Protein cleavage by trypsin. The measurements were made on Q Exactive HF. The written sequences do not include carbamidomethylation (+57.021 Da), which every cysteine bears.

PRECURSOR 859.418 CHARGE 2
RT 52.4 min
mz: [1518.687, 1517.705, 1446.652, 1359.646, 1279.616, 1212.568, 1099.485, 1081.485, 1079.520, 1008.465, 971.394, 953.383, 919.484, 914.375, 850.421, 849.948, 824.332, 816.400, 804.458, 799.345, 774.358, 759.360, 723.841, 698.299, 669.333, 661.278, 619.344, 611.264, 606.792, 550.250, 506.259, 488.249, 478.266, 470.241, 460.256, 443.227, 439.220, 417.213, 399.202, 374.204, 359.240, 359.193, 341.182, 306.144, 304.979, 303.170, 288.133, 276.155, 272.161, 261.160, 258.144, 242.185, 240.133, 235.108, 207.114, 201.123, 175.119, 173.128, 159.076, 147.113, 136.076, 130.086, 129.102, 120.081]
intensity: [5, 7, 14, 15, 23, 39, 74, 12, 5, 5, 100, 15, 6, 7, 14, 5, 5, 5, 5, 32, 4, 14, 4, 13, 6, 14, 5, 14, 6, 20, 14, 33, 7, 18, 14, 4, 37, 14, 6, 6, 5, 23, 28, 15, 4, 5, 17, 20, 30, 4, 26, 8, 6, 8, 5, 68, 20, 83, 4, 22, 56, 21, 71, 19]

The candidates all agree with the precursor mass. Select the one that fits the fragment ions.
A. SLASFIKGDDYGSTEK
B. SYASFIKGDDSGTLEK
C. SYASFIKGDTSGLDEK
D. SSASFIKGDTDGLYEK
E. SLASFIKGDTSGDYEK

E, SLASFIKGDTSGDYEK. In terms of matched b and y ions, the counts are 22 for A, 3 for B, 3 for C, 4 for D and 24 for E.

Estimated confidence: 99%
Explained peaks:
imm. F 120.081
y1-18 129.102
y1-17 130.086
imm. Y 136.076
y1 147.113
int(AS) 159.076
a2 173.128
b2 201.123
int(SF-28) 207.114
int(SF) 235.108
int(IK) 242.185
y2-18 258.144
int(FI) 261.160
b3 272.161
y2 276.155
int(ASF-18) 288.133
int(ASF) 306.144
b4-18 341.182
b4 359.193
y3 439.220
a5 478.266
b5-18 488.249
b5 506.259
y10^2 550.250
y11^2 606.792
y5 611.264
b6 619.344
y6 698.299
y13^2 723.841
y14^2 759.360
y7 799.345
b8 804.458
parent-18^2 850.421
y8 914.375
b9 919.484
y9-18 953.383
y9 971.394
y10-18 1081.485
y10 1099.485
y11 1212.568
b13 1279.616
y12 1359.646
y14 1517.705